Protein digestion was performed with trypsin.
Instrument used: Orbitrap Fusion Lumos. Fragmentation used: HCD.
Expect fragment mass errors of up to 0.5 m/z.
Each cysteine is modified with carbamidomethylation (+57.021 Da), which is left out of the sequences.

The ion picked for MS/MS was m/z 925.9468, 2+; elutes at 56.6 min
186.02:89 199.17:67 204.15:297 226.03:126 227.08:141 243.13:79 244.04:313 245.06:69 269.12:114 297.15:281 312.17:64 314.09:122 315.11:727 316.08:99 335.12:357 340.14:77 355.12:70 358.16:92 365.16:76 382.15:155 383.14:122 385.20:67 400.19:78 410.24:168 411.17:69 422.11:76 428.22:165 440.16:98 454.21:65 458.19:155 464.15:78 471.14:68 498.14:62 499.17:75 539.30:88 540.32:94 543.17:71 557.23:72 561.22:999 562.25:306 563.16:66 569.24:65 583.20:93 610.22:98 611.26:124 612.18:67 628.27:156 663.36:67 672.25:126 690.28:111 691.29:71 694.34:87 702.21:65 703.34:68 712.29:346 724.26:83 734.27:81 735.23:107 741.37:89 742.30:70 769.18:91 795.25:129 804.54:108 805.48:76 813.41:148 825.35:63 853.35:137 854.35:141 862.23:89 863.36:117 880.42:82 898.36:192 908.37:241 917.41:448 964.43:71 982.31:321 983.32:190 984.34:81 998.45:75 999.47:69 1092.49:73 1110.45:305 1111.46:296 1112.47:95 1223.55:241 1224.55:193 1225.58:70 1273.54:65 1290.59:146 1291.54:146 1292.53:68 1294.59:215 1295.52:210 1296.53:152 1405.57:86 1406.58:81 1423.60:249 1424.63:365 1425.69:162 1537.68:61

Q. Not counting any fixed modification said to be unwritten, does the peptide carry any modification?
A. Nope.

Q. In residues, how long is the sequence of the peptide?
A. Number of residues: 16.

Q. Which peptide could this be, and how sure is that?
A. {"ENAIEALKEYEPEMGK": "99%"}

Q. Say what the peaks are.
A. y2 = 204.15, y3 = 335.12, y4 = 464.15, y5 = 561.22, y6 = 690.28, y7 = 853.35, y8 = 982.31, y9 = 1110.45, y10 = 1223.55, y11 = 1294.59, y12 = 1423.60, y12^2 = 712.29, y14^2 = 804.54, b2 = 244.04, b3 = 315.11, b4 = 428.22, b5 = 557.23, b6 = 628.27, b7 = 741.37, b9 = 998.45, b11 = 1290.59, b12^2 = 694.34, y2-H2O = 186.02, y5-H2O = 543.17, y6-H2O = 672.25, y8-H2O = 964.43, y9-H2O = 1092.49, y12-H2O^2 = 703.34, b2-H2O = 226.03, b2-NH3 = 227.08, b3-H2O = 297.15, b4-H2O = 410.24, b5-H2O = 539.30, b5-NH3 = 540.32, b6-H2O = 610.22, b6-NH3 = 611.26, b7-NH3 = 724.26, b11-NH3 = 1273.54, a4 = 400.19, y5 iso1 = 562.25, y8 iso1 = 983.32, y10 iso1 = 1224.55, b11 iso1 = 1291.54, y11 iso1 = 1295.52

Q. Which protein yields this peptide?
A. Sarcoplasmic/endoplasmic reticulum calcium ATPase 1 (ATP2A1, O14983), residues 113 to 128; number of other genes with the same peptide: 1.

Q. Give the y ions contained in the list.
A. y2, y3, y4, y5, y6, y7, y8, y9, y10, y11, y12 and y14.

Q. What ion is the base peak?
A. The ion y5 gives the peak at m/z 561.22; it corresponds to the last 5 residues (PEMGK), charge 1+.

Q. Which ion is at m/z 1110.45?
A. m/z 1110.45 represents y9, namely the last 9 residues (KEYEPEMGK), charge 1+.